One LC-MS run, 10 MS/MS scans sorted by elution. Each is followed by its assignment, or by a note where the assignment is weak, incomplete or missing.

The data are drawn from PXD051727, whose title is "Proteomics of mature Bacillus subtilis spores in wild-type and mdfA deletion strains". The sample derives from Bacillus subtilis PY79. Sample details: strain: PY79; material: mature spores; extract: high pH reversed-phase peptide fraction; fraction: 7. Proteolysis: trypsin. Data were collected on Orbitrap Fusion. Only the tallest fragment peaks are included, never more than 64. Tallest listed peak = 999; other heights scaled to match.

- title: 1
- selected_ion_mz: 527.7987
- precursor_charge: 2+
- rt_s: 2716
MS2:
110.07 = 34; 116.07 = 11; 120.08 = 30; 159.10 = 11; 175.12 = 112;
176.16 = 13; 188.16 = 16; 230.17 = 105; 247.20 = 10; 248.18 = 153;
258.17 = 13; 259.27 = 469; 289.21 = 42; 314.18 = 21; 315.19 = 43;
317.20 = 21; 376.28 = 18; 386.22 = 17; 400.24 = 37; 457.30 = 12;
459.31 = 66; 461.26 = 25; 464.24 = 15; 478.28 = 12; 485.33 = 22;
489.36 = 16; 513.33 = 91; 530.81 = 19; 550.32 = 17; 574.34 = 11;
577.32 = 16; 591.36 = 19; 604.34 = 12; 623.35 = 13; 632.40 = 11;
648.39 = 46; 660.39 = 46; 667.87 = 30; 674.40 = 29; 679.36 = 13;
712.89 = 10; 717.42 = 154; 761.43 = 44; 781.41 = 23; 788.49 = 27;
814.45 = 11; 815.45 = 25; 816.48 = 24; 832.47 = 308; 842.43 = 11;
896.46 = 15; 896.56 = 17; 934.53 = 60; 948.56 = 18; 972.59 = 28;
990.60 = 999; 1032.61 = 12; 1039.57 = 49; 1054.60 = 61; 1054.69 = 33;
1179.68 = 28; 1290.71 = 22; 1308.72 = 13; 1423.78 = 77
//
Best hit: (tmt)-SM(ox)IFGVR
Estimated confidence: medium, 75%
Observed mass: 1053.583 Da
Annotation:
120.08: immonium F
175.12: y1+
230.17: tag ion
289.21: a1+
314.18: y3-NH3+
317.20: b1+
400.24: b2-CH4SO+
461.26: y4-NH3+
464.24: b2+
478.28: y4+
513.33: b3-CH4SO+
574.34: y5-NH3+
577.32: b3+
591.36: y5+
660.39: b4-CH4SO+
674.40: y6-CH4SO+
717.42: b5-CH4SO+
781.41: b5+
816.48: b6-CH4SO+
1054.60: precursor+

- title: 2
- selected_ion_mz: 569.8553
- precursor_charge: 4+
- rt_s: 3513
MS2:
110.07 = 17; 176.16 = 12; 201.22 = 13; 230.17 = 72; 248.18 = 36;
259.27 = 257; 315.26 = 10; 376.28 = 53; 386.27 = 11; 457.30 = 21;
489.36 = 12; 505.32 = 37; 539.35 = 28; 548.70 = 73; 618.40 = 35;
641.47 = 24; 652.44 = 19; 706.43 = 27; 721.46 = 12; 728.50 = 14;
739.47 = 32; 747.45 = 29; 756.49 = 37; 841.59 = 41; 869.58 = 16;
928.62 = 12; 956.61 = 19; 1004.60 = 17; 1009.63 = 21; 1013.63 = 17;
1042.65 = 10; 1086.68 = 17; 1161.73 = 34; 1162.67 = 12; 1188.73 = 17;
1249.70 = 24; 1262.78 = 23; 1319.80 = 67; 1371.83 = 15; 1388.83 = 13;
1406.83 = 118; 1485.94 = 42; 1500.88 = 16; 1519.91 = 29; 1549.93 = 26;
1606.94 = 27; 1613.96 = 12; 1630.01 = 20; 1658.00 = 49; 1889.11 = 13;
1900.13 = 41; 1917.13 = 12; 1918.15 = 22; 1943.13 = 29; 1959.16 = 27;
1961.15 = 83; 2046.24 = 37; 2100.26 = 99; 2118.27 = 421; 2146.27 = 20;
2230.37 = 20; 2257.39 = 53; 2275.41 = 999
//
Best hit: (tmt)-RLGISLSGTGK(tmt)ELEK(tmt) isolated at M+1
Estimated confidence: high, 99%
Calculated mass: 2274.3880 Da
Protein: Small ribosomal subunit protein uS4 (rpsD, P21466)
Position in protein: 14-28
Observed mass: 2275.392 Da (M+1 peak)
Annotation:
230.17: tag ion
376.28: y1+
386.27: b1+
505.32: y2+
539.35: b3-NH3+
618.40: y3+
652.44: b4-NH3+
728.50: a5+
739.47: b5-NH3+
747.45: y4+
756.49: b5+
841.59: a6+
869.58: b6+
928.62: a7+
956.61: b7+
1013.63: b8+
1161.73: y6+
1262.78: y7+
1319.80: y8+
1388.83: y9-H2O+
1406.83: y9+
1519.91: y10+
1606.94: y11+
1630.01: a12+
1658.00: b12+
1900.13: b14+
2275.41: precursor+

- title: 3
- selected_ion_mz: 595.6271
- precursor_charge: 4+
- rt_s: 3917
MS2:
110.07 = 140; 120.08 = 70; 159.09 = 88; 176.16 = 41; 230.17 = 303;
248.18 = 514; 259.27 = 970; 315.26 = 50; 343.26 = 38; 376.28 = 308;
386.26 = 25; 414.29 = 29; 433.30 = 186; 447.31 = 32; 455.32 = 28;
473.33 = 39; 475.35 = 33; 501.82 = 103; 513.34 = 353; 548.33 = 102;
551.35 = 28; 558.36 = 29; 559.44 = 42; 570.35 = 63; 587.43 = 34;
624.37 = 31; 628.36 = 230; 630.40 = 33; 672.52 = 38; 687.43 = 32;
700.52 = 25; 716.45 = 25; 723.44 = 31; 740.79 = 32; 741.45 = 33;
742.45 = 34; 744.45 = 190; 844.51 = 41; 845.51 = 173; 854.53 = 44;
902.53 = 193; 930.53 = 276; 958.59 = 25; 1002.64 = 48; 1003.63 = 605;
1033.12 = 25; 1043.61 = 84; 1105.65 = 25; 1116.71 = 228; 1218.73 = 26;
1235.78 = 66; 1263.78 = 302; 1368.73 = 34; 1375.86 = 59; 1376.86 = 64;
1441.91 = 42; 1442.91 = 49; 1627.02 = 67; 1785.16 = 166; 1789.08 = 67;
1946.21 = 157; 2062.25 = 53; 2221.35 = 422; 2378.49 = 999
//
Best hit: (tmt)-K(tmt)ITSDIFIPK(tmt)N(deam)GK(tmt) isolated at M+1
Estimated confidence: fairly high, 90%
Calculated mass: 2377.4756 Da
Protein: Ribonuclease R (rnr, O32231)
Position in protein: 159-171
Observed mass: 2378.479 Da (M+1 peak)
Annotation:
120.08: immonium F
230.17: tag ion
376.28: y1+
433.30: y2+
501.82: y5++
548.33: y3+
558.36: y6++
559.44: a1+
570.35: int PK(tmt)N(deam)
587.43: b1+
672.52: a2+
700.52: b2+
1002.64: y5+
1003.63: b5+
1116.71: b6+
1235.78: a7+
1263.78: b7+
1376.86: b8+
1946.21: b11+
2378.49: precursor+

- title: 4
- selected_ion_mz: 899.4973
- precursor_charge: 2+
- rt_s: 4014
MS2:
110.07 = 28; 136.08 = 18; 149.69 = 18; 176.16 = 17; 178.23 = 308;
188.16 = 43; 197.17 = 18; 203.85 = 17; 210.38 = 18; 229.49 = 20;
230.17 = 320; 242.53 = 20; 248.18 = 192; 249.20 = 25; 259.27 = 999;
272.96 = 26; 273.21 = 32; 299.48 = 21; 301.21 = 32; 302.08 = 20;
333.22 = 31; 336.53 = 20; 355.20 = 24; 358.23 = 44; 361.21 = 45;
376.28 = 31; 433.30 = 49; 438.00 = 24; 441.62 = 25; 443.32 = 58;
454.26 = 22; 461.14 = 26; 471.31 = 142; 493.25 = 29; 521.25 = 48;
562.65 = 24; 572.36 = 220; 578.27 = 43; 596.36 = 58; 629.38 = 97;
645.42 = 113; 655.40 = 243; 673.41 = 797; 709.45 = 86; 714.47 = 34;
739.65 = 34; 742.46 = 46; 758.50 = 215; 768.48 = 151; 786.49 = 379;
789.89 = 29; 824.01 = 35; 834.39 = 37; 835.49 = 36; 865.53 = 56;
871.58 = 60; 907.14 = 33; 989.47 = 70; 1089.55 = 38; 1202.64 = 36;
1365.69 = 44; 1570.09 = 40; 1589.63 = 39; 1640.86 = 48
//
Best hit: (tmt)-MC(cam)GPTGVGVLYGK(tmt) isolated at M+1
Estimated confidence: fairly high, 90%
Calculated mass: 1795.9730 Da
Protein: Cysteine desulfurase SufS (sufS, O32164)
Position in protein: 225-237
Observed mass: 1796.980 Da (M+1 peak)
Annotation:
136.08: immonium Y
230.17: tag ion
333.22: a1+
361.21: b1+
376.28: y1+
433.30: y2+
493.25: a2+
521.25: b2+
578.27: b3+
596.36: y3+
709.45: y4+
865.53: y6+
989.47: b8+

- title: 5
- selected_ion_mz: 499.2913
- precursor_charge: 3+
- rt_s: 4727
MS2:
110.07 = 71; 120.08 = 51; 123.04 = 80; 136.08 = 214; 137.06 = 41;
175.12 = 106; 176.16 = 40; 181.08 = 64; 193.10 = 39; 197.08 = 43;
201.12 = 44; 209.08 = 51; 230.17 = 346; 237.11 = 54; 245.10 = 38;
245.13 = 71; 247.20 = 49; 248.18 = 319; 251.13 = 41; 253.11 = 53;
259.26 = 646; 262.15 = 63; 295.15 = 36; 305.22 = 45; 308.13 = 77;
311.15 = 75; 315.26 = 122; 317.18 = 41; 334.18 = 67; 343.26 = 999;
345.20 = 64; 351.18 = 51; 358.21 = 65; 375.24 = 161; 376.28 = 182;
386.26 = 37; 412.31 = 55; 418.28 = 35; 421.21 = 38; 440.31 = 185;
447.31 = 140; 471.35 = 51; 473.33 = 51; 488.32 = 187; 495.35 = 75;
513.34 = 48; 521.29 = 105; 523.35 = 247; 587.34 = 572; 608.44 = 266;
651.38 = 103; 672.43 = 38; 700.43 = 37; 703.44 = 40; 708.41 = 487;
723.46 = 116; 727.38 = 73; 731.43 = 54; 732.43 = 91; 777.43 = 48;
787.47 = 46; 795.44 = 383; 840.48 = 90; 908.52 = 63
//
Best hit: (tmt)-IPM(ox)ISGYILSR isolated at M+1
Estimated confidence: high, 99%
Calculated mass: 1493.8479 Da
Protein: UPF0754 membrane protein YheB (yheB, O07543)
Position in protein: 162-172
Observed mass: 1494.852 Da (M+1 peak)
Annotation:
136.08: immonium Y
175.12: y1+
201.12: int IS
230.17: tag ion
245.10: int PM(ox)
245.13: y2-NH3+
262.15: y2+
308.13: int SGY
315.26: a1+
334.18: int GYI
343.26: b1+
358.21: y3-NH3+
375.24: y3+
412.31: a2+
421.21: int ISGY
440.31: b2+
488.32: y4+
523.35: b3-CH4SO+
587.34: b3+
651.38: y5+
672.43: a4+
700.43: b4+
708.41: y6+
723.46: b5-CH4SO+
777.43: y7-H2O+
795.44: y7+
908.52: y8+

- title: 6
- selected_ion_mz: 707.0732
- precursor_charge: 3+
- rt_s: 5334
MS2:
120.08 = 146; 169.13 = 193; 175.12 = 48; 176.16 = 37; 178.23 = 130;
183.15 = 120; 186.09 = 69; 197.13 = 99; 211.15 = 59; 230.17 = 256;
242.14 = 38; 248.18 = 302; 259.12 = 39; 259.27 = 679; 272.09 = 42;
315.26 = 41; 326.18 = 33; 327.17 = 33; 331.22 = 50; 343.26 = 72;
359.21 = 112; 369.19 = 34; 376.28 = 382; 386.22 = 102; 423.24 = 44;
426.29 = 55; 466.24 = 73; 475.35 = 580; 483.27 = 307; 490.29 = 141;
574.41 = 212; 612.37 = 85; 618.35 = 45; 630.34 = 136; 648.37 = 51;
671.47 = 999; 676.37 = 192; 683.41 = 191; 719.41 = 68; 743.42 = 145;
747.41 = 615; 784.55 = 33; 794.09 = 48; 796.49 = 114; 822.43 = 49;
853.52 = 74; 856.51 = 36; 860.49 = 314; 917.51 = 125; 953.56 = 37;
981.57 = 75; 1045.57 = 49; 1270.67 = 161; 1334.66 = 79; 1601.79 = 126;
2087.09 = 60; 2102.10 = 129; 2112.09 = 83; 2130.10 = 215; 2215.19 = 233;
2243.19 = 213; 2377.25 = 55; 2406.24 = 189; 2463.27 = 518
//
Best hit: (tmt)-LM(ox)WALGQSSDLPVVK(tmt) isolated at M+1
Estimated confidence: high, 99%
Calculated mass: 2117.1960 Da
Protein: L-asparaginase 1 (ansA, P26900)
Position in protein: 302-316
Observed mass: 2118.198 Da (M+1 peak)
Annotation:
230.17: tag ion
315.26: a1+
343.26: b1+
376.28: y1+
426.29: b2-CH4SO+
475.35: y2+
490.29: b2+
574.41: y3+
612.37: b3-CH4SO+
648.37: a3+
671.47: y4+
676.37: b3+
683.41: b4-CH4SO+
719.41: a4+
747.41: b4+
784.55: y5+
796.49: b5-CH4SO+
853.52: b6-CH4SO+
860.49: b5+
917.51: b6+
981.57: b7-CH4SO+
1045.57: b7+
1270.67: b10-CH4SO+
1334.66: b10+

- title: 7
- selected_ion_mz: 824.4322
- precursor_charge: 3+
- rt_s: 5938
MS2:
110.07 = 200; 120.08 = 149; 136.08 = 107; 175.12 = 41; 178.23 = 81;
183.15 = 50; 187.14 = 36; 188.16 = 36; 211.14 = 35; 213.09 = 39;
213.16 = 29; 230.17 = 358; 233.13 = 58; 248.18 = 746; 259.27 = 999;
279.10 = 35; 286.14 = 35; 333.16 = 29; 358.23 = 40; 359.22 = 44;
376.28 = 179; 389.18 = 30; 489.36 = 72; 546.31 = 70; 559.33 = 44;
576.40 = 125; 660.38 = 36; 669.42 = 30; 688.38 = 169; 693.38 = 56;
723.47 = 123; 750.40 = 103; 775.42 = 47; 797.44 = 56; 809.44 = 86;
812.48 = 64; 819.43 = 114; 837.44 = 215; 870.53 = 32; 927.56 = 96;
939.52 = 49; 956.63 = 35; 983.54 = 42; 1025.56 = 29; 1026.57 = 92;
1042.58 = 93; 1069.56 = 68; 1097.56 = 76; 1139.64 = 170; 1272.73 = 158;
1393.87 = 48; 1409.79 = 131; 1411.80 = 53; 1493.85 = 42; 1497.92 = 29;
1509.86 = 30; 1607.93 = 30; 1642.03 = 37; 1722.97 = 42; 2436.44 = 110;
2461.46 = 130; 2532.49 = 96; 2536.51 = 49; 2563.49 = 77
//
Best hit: (tmt)-QTSFGSPYFSPN(deam)GFFSLK(tmt) isolated at M+1
Estimated confidence: fairly high, 90%
Calculated mass: 2469.2622 Da
Protein: Spore germination protein A1 (gerAA, P07868)
Position in protein: 434-451
Observed mass: 2470.275 Da (M+1 peak)
Annotation:
120.08: immonium F
136.08: immonium Y
230.17: tag ion
358.23: b1+
376.28: y1+
389.18: int FGSP
489.36: y2+
546.31: b3+
576.40: y3+
693.38: b4+
723.47: y4+
750.40: b5+
809.44: a6+
819.43: b6-H2O+
837.44: b6+
870.53: y5+
927.56: y6+
1025.56: y7-NH3+
1026.57: y7-NH3+ isotope
1042.58: y7+
1069.56: a8+
1097.56: b8+
1139.64: y8+

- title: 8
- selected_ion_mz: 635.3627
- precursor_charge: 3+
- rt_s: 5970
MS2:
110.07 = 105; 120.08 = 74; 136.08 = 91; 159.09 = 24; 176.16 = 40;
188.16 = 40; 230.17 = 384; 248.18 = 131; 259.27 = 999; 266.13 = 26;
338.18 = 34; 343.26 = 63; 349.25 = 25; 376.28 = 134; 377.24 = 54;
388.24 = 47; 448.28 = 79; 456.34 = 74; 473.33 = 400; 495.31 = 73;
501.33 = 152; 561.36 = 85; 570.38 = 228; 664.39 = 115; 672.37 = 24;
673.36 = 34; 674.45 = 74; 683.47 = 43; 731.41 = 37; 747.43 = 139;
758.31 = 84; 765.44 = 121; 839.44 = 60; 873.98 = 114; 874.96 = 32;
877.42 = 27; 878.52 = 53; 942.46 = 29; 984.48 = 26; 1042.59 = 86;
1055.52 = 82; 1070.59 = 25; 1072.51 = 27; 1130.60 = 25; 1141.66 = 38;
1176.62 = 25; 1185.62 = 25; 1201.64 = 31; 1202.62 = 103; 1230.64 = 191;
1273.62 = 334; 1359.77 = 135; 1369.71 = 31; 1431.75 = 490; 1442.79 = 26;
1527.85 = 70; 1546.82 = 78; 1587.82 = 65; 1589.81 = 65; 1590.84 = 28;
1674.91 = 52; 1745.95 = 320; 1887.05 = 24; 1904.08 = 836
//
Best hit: (tmt)-FAIIPNYVFDPK(tmt), carrying a sodium ion in place of a proton (+21.982 Da) at an undetermined site
Estimated confidence: fairly high, 90%
Protein: Cyclic-di-AMP phosphodiesterase PgpH (pgpH, P46344)
Position in protein: 214-225
Observed mass: 1903.066 Da
Annotation:
120.08: immonium F
136.08: immonium Y
230.17: tag ion
349.25: a1+
376.28: y1+
377.24: b1+
448.28: b2+
473.33: y2+
561.36: b3+
672.37: y9++
674.45: b4+
758.31: int PNYVFD(na)
1230.64: y8+
1431.75: b10+
1527.85: y11+
1904.08: precursor+

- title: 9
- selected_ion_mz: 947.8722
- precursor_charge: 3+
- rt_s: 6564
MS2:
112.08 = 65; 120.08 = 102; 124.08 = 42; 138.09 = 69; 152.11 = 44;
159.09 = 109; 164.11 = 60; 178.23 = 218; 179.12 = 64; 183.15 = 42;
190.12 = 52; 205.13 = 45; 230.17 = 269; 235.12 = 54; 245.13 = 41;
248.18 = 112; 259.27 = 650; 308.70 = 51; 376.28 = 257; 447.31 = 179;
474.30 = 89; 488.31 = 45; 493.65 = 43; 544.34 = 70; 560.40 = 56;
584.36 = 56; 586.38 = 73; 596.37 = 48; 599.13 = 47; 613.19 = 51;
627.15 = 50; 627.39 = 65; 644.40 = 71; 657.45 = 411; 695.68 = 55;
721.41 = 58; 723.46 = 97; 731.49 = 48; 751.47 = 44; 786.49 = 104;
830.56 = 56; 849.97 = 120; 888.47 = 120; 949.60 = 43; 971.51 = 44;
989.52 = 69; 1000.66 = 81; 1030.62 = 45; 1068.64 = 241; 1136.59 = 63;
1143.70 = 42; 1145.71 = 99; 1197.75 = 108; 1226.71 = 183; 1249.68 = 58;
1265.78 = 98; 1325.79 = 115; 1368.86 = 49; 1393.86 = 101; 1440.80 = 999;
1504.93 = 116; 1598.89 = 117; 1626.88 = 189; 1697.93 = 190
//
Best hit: (tmt)-RVAILGGGDSAVDWALMLEPIAK(tmt) isolated at M+1
Estimated confidence: high, 99%
Calculated mass: 2839.6036 Da
Protein: Ferredoxin--NADP reductase 2 (yumC, O05268)
Position in protein: 156-178
Observed mass: 2840.595 Da (M+1 peak)
Annotation:
159.09: immonium W
230.17: tag ion
245.13: int LM
376.28: y1+
447.31: y2+
560.40: y3+
657.45: y4+
786.49: y5+
1030.62: y7+
1068.64: b9+
1143.70: y8+
1226.71: b11+
1440.80: b13+
1598.89: a14+
1626.88: b14+
1697.93: b15+

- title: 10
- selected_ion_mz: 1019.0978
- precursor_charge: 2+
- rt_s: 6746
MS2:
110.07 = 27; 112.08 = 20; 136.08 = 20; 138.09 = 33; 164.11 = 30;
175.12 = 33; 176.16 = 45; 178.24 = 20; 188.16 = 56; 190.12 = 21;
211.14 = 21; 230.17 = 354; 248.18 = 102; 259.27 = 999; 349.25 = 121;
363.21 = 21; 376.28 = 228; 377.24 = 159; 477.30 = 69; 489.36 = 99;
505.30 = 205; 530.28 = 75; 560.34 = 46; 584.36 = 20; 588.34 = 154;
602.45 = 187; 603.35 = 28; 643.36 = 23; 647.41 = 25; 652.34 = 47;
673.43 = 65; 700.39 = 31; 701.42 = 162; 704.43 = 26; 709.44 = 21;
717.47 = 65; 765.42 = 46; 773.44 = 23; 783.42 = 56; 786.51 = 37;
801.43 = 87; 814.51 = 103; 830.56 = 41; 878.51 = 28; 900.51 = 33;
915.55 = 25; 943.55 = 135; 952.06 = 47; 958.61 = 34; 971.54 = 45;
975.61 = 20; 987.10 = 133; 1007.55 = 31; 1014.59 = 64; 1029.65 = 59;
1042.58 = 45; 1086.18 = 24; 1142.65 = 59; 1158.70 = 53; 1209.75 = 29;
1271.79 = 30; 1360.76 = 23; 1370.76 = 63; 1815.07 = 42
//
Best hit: (tmt)-FQM(ox)LIEAQLDLLK(tmt) isolated at M+1
Estimated confidence: high, 99%
Calculated mass: 2035.1793 Da
Protein: Septum site-determining protein DivIVA (divIVA, P71021)
Position in protein: 132-144
Observed mass: 2036.181 Da (M+1 peak)
Annotation:
230.17: tag ion
349.25: a1+
376.28: y1+
377.24: b1+
477.30: a2+
489.36: y2+
505.30: b2+
588.34: b3-CH4SO+
602.45: y3+
652.34: b3+
701.42: b4-CH4SO+
717.47: y4+
765.42: b4+
814.51: b5-CH4SO+
830.56: y5+
878.51: b5+
943.55: b6-CH4SO+
958.61: y6+
1007.55: b6+
1014.59: b7-CH4SO+
1029.65: y7+
1142.65: b8-CH4SO+
1158.70: y8+
1271.79: y9+
1370.76: b10-CH4SO+